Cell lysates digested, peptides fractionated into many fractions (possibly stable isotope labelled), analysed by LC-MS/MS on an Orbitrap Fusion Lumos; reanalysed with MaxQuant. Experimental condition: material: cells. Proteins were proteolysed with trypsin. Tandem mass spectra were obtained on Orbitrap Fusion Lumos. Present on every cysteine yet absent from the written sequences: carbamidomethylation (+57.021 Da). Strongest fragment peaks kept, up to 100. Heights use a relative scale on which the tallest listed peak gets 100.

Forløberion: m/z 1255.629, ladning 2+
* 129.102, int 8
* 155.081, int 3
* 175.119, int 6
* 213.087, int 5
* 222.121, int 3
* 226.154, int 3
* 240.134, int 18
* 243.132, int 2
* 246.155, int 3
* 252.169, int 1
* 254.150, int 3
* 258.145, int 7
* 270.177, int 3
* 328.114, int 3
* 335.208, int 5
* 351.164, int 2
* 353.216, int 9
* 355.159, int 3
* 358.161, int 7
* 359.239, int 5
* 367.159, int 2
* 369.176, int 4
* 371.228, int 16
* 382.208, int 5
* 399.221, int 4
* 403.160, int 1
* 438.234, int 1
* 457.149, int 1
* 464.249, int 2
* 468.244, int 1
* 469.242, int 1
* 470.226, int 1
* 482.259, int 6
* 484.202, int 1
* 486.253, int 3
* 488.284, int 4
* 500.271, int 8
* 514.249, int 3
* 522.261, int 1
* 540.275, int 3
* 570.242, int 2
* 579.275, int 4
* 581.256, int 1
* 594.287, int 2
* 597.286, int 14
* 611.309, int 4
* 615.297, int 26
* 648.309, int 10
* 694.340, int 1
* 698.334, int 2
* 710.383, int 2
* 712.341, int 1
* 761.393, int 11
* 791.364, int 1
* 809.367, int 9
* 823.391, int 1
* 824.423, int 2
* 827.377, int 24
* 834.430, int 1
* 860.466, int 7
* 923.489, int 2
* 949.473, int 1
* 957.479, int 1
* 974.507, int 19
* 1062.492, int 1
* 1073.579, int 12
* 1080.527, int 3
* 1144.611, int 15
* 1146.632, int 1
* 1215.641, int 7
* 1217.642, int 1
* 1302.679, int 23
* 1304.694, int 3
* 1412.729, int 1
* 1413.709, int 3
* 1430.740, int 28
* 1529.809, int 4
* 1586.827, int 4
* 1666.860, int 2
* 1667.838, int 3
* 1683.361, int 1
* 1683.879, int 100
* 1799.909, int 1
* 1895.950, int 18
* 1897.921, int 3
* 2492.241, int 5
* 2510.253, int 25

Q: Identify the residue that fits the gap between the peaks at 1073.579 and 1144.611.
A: The observed gap, 71.032, agrees with the residue mass of alanine (A), 71.037.

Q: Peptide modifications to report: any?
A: The answer is no.

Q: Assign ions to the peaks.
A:
y1 +R 175.119
y2 +A 246.155
y3 +L 359.239
y4 +E 488.284
y5 +C 648.309
y6 +I 761.393
y7 +V 860.466
y8 +N 974.507
y9 +V 1073.579
y10 +A 1144.611
y11 +A 1215.641
y12 +S 1302.679
y13 +Q 1430.740
y14 +V 1529.809
y15 +G 1586.827
y16 +P 1683.879
y18 +PD 1895.950
b2 +EK 258.145
b3 +L 371.228
b4 +E 500.271
b5 +D 615.297
b7 +PD 827.377
b10 +PGV 1080.527
y8-17 957.479
y13-18 1412.729
y13-17 1413.709
y16-17 1666.860
b2-18 240.134
b3-18 353.216
b4-18 482.259
b5-18 597.286
b6-18 694.340
b7-18 809.367
prec 2510.253
int PG 155.081
int DP 213.087
int LE 243.132
int PGV 254.150
int DPD 328.114
int LED 358.161
int PDPG 367.159
int DPGV 369.176
int PGVQ 382.208
int PGVQS 469.242
int KLED 486.253
int PGVQSA 540.275
int PDPGVQ 594.287

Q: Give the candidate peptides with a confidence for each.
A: EKLEDPDPGVQSAAVNVICELAR (confidence 0.99)

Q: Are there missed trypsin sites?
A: 1: after K2.

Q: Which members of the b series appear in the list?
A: b2, b3, b4, b5, b7 and b10.

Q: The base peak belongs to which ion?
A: m/z 1683.879, ion y16, the last 16 residues (PGVQSAAVNVICELAR), charge 1+.